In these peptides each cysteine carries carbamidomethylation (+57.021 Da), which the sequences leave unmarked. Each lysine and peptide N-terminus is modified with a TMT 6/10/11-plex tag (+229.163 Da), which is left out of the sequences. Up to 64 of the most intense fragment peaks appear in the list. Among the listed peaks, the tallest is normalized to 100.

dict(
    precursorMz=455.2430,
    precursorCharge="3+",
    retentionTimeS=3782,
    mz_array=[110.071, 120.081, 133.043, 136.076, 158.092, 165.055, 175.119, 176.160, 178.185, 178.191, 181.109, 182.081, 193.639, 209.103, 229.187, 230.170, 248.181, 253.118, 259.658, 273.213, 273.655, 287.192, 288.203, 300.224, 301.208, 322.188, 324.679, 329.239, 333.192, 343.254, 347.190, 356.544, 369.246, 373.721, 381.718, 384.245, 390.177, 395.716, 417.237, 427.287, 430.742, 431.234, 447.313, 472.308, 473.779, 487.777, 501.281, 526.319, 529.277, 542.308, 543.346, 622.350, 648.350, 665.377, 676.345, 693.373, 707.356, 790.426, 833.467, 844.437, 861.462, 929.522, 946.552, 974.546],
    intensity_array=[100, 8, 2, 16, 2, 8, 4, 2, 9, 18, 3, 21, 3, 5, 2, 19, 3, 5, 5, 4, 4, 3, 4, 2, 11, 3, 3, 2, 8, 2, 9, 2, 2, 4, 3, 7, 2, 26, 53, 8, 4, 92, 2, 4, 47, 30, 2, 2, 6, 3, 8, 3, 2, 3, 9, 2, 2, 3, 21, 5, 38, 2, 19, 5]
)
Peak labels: 182.081 is y1 +Y | 253.118 is y2 +A | 390.177 is y3 +H | 193.639 is b1^2 +R | 273.655 is b2^2 +C | 693.373 is b3 +F | 347.190 is b3^2 | 790.426 is b4 +P | 395.716 is b4^2 | 861.462 is b5 +A | 431.234 is b5^2 | 974.546 is b6 +I | 487.777 is b6^2 | 529.277 is b2-NH3 | 676.345 is b3-NH3 | 844.437 is b5-NH3 | 665.377 is a3 | 833.467 is a5 | 946.552 is a6 | 181.109 is int HA-CO | 209.103 is int HA | 322.188 is int AIH | 110.071 is H immonium | 120.081 is F immonium | 133.043 is C(cam) immonium | 136.076 is Y immonium | 230.170 is cleaved tag
Call: RCFPAIHAY (confidence 99%)
Modifications: only the fixed ones; Calculated monoisotopic mass: 1362.7070 Da; Mass error: +0.1 ppm; Share of listed intensity explained: 64%; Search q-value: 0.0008; Source protein: Choline transporter-like protein 2 (SLC44A2, Q8IWA5); Position in protein: 171-179; Organism: Homo sapiens; Neutral mass: 1362.707 Da; Peptide ends: one end was not made by the enzyme; Order not shown by the fragments: none

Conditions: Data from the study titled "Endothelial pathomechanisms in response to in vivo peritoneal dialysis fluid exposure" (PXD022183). The sample material stems from Homo sapiens. Cleavage enzyme: trypsin. MS2 spectra: HCD, acquired on Q Exactive.